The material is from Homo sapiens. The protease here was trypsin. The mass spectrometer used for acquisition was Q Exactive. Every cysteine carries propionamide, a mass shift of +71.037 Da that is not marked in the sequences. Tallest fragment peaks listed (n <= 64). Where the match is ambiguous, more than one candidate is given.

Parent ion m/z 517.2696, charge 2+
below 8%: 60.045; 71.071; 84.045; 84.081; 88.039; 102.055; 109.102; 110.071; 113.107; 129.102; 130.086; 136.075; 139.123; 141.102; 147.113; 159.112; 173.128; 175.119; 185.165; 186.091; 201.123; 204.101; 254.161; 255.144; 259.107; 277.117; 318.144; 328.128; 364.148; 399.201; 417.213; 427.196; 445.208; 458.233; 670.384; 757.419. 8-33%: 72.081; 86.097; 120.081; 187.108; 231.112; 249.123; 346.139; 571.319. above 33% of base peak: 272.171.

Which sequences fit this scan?
EFSVIADPR [99%]

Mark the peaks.
m/z 60.045: immonium S
m/z 72.081: immonium V
m/z 84.045: immonium E-H2O
m/z 86.097: immonium L/I
m/z 88.039: immonium D
m/z 102.055: a1
m/z 120.081: immonium F
m/z 159.112: int. SV-CO
m/z 175.119: y1
m/z 187.108: int. SV
m/z 249.123: a2
m/z 254.161: y2-H2O
m/z 255.144: y2-NH3
m/z 259.107: b2-H2O
m/z 272.171: y2
m/z 277.117: b2
m/z 346.139: b3-H2O
m/z 364.148: b3
m/z 445.208: b4-H2O
m/z 458.233: y4
m/z 571.319: y5
m/z 670.384: y6
m/z 757.419: y7

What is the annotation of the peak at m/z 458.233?
The signal at m/z 458.233 corresponds to y4, namely the last 4 residues (ADPR), charge 1+.

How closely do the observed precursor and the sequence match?
The theoretical m/z is 517.2693, which gives an error of +0.6 ppm.

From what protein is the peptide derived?
Endoplasmin (HSP90B1, P14625), residues 229 to 237.